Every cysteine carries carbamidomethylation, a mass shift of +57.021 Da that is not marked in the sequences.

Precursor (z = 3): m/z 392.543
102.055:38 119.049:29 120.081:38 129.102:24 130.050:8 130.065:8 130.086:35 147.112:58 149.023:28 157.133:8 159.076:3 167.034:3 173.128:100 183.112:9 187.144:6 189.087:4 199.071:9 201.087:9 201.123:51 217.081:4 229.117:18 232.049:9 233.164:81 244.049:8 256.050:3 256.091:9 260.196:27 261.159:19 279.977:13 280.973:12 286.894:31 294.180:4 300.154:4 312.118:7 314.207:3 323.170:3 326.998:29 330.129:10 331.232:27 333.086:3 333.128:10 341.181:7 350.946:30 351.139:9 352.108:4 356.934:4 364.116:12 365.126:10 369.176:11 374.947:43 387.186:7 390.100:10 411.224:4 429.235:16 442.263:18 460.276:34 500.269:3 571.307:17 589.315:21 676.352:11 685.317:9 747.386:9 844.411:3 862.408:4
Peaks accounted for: 173.128 [a2], 147.112 [y1], 201.123 [b2], 102.055 [imm(E)], 130.086 [y1-NH3], 460.276 [y4], 260.196 [y2], 331.232 [y3], 129.102 [y1-H2O], 589.315 [y5], 229.117 [internal-LD], 442.263 [y4-H2O], 571.307 [y5-H2O], 429.235 [b4], 676.352 [y6], 330.129 [internal-EEA], 747.386 [y7], 199.071 [internal-SE-H2O], 183.112 [b2-H2O], 201.087 [internal-EA], 312.118 [internal-EEA-H2O], 387.186 [internal-LDAS], 217.081 [internal-SE], 862.408 [y8], 411.224 [b4-H2O], 300.154 [internal-LDA], 189.087 [internal-SE-CO], 159.076 [internal-AS], 500.269 [b5], 844.411 [y8-H2O], 314.207 [b3]
Match: SLLDASEEAIK
Chance of being right: 99%
Modified residues: none; Formula: C50H86N12O20; Intensity explained: 53%; Taxon: Homo sapiens

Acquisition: The sample is from Homo sapiens. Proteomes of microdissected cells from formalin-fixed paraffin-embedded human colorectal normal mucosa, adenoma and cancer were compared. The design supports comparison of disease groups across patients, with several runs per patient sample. Sample details: material: colorectal tissue, microdissected cells (FFPE); clinical group: normal mucosa. The peptides result from digestion with trypsin. The experiment used HCD for fragmentation.